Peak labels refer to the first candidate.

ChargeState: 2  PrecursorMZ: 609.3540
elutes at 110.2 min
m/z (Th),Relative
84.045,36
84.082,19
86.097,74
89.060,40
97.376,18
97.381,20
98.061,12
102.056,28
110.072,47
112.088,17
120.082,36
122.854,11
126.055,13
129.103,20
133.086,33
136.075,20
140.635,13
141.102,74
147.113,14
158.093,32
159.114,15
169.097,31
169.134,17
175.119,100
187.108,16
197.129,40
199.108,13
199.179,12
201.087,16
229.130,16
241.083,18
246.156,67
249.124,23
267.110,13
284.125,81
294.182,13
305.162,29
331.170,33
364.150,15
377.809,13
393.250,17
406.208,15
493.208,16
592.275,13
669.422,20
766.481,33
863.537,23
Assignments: y1+ +K 147.113 | y7+ 766.481 | y8+ +P 863.537 | b2+ +PA 169.097 | b3+ +D 284.125 | y1-H2O+ 129.103 | a2+ 141.102 | internal PPV 294.182 | internal PPVV 393.250 | immonium K-NH3 84.082 | immonium L/I 86.097
Proposed peptide: PADAPPPVVNIK
Match probability: 99%
Chemical formula: C56H92N14O16 | Theoretical neutral mass: 1216.6816 Da | Precursor error: +9.7 ppm | Bonds covered: 5 of 11

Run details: Species of origin: Chlamydomonas reinhardtii. The enzyme used for digestion was trypsin. Peptides were fragmented with HCD and the spectra were recorded on Q Exactive HF.